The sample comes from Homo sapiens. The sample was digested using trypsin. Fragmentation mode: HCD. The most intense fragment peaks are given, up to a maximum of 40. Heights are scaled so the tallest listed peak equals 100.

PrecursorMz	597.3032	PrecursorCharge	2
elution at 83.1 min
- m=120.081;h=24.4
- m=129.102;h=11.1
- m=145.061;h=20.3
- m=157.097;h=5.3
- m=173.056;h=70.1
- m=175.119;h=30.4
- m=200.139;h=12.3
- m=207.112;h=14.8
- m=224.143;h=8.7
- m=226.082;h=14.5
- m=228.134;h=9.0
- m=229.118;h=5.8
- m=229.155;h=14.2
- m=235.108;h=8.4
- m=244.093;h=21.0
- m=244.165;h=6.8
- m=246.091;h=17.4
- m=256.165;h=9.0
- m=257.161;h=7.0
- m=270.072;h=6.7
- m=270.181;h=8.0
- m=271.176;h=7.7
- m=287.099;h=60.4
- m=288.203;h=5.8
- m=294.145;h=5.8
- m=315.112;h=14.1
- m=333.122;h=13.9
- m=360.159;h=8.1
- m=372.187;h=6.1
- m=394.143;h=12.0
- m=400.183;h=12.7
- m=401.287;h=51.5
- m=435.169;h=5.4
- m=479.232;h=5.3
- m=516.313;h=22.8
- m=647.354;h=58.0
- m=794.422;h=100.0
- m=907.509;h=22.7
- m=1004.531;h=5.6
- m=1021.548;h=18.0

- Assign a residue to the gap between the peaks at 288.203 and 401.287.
  Between the peaks lies a gap of 113.084, matching leucine or isoleucine (L/I), for which the residue mass is 113.084.

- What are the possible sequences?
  {"(carb)-ENLFMDLLR": "99%"}

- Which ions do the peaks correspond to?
  175.119 [y1] | 288.203 [y2] | 401.287 [y3] | 516.313 [y4] | 647.354 [y5] | 794.422 [y6] | 907.509 [y7] | 1021.548 [y8] | 173.056 [b1] | 287.099 [b2] | 400.183 [b3] | 271.176 [y2-NH3] | 1004.531 [y8-NH3] | 270.072 [b2-NH3] | 145.061 [a1] | 372.187 [a3] | 200.139 [int(NL-CO)] | 228.134 [int(NL)] | 229.118 [int(DL)] | 360.159 [int(MDL)] | 394.143 [int(FMD)] | 120.081 [imm(F)]

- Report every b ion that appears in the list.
  b1, b2 and b3.

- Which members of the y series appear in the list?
  y1, y2, y3, y4, y5, y6, y7 and y8.

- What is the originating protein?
  Nuclear pore complex protein Nup205 (NUP205, Q92621), residues 860 to 868.